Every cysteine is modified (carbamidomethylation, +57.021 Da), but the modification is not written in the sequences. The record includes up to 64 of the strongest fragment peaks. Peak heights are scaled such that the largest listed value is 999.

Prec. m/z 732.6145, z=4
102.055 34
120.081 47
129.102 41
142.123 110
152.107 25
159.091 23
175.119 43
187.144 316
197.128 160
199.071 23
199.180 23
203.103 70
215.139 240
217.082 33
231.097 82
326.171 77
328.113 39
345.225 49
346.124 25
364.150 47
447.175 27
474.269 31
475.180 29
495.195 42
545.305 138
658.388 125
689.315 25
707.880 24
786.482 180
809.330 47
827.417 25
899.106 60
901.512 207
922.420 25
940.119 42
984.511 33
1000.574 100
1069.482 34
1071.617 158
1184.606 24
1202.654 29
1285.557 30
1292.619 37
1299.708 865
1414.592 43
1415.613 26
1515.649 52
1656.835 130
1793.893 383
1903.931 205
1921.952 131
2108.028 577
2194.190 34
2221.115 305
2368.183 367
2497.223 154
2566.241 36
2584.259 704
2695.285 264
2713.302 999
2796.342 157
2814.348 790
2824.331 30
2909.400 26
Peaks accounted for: y1+ +R at 175.12; y3+ +GI at 345.23; y4+ +E at 474.27; y5+ +A at 545.31; y6+ +L at 658.39; y7+ +K at 786.48; y8+ +D at 901.51; y9+ +V at 1000.57; y10+ +A at 1071.62; y11+ +M at 1202.65; y12+ +P at 1299.71; y15+ +NQD at 1656.84; y16+ +H at 1793.89; y17+ +Q at 1921.95; y18+ +W at 2108.03; y19+ +L at 2221.12; y20+ +F at 2368.18; y20++ at 1184.61; y21+ +E at 2497.22; y22+ +S at 2584.26; y23+ +E at 2713.30; y24+ +T at 2814.35; b2+ +IT at 215.14; y17-H2O+ at 1903.93; y23-H2O+ at 2695.29; y24-H2O+ at 2796.34; b2-H2O+ at 197.13; b3-H2O+ at 326.17; b6-H2O+ at 689.32; a2+ at 187.14; int ES-H2O at 199.07; int TE-CO at 203.10; int ES at 217.08; int TE at 231.10; int ESE-H2O at 328.11; int ESE at 346.12; int SEF at 364.15; int TESE at 447.18; int HNQD at 495.20; imm. E at 102.06; imm. F at 120.08; imm. W at 159.09
Leading candidate: ITESEFLWQHNQDPMAVDKLAEGIR (confidence 99%)
Chemical formula: C129H199N35O41S
Precursor mass error: +0.2 ppm
Share of listed intensity explained: 91%
Bonds covered: 21 of 24
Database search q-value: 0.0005
Order not fixed by the main ion series: N11-D13, G23-I24

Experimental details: In terms of species, the sample is from Escherichia coli. Sample details: strain: chi1488 (minicell-producing); material: minicells (cell poles); extract: anti-GFP pull-down of MS2-GFP-bound RNA, on-bead tryptic digest. The protease here was trypsin. For these measurements the instrument was Q Exactive Plus. Where isotope peaks gave a fragment's charge, it was converted to its singly charged m/z.